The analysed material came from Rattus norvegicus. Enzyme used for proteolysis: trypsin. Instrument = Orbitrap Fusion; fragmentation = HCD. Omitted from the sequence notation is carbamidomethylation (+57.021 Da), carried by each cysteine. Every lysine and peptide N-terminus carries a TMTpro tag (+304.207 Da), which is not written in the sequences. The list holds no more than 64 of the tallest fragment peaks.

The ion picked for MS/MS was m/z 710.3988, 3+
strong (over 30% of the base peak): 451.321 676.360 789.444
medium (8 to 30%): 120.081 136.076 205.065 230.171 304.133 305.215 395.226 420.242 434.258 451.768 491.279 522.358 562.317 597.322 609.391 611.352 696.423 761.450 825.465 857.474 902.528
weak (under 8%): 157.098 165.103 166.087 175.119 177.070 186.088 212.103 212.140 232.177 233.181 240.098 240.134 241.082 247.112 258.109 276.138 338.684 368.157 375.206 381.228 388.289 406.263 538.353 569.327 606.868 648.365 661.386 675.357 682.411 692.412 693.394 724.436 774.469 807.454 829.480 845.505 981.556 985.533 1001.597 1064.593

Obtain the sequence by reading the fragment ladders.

The precursor has m/z 710.3988 and charge 3+, which gives a neutral mass of 2128.175 Da.

y series, read from the C-terminus, beginning at water plus a proton (19.018):
y1 451.321: +432.303 = K(+304.21)
y2 522.358: +71.037 = A
y3 609.391: +87.033 = S
y4 696.423: +87.032 = S
y5 825.465: +129.042 = E
y(n) 981.556: +156.091 = a gap (could be R, or G + V, in either order)
Intact peptide (MH+) less the final y ion: 1147.63 = a stretch that the mass alone does not identify

b ladder (N-terminus first), start = proton (1.007):
b1 420.242: +419.235 = D with the terminal +304.21
b2 491.279: +71.037 = A
b3 562.317: +71.038 = A
b4 676.360: +114.043 = N
b5 789.444: +113.084 = L/I
b6 902.528: +113.084 = L/I
b7 1001.597: +99.069 = V

Between the cleavages of b 1001.597 and y 981.556, by the precursor mass: 147.04 = M(+15.99)

From these steps alone: DAANLLVM[Oxidation][gap 156.091]ESSAK. I and L are not distinguished.

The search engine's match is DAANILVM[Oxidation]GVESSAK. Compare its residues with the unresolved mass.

The gap of 156.091 is GV, calculated 156.090.
Whole peptide: calculated 2128.170 Da, measured 2128.175.

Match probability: 99%
Matched peaks: 157.098 -> GV internal; 177.070 -> M[Oxidation]G-CO internal; 186.088 -> AN internal; 205.065 -> M[Oxidation]G internal; 247.112 -> VM[Oxidation] internal; 304.133 -> VM[Oxidation]G internal; 305.215 -> intact tag; 420.242 -> b1+; 451.321 -> y1+; 491.279 -> b2+; 522.358 -> y2+; 562.317 -> b3+; 609.391 -> y3+; 648.365 -> a4+; 676.360 -> b4+; 696.423 -> y4+; 761.450 -> a5+; 789.444 -> b5+; 807.454 -> y5-H2O+; 825.465 -> y5+; 902.528 -> b6+; 981.556 -> y7+; 1001.597 -> b7+; 1064.593 -> y8-CH4SO+